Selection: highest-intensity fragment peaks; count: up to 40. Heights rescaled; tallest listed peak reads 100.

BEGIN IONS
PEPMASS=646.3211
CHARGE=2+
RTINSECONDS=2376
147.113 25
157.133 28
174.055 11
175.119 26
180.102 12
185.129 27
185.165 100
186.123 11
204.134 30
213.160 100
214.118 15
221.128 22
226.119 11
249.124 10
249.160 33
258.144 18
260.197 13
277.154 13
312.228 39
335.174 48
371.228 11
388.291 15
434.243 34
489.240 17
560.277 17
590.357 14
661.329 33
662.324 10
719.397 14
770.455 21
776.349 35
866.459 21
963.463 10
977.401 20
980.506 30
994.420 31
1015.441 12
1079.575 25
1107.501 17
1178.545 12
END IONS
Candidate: LAIW[Dioxidation]DTAGQER
Assignment confidence: good
Modified residues: dioxidation on W4
Monoisotopic mass: 1290.6204 Da
Error: +5.6 ppm
Share of listed intensity explained: 27%
Backbone bonds with an ion: 8 of 10
Stretches of unproven order: G8-E10
Fragment ions: y7 at 776.35 | y6 at 661.33 | y8 at 994.42 | a2 at 157.13 | b2 at 185.13 | y1 at 175.12 | y8-17 at 977.40 | y9 at 1107.50 | y5 at 560.28 | y4 at 489.24 | y10 at 1178.55

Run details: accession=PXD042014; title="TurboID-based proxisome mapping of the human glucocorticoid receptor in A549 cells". Sample: Homo sapiens. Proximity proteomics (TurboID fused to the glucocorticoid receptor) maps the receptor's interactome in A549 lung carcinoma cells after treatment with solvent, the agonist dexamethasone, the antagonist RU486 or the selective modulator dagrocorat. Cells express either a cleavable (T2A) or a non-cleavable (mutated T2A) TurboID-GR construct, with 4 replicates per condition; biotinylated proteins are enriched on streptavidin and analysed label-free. Proteins were proteolysed with trypsin. Run on Q Exactive HF, fragmented with HCD.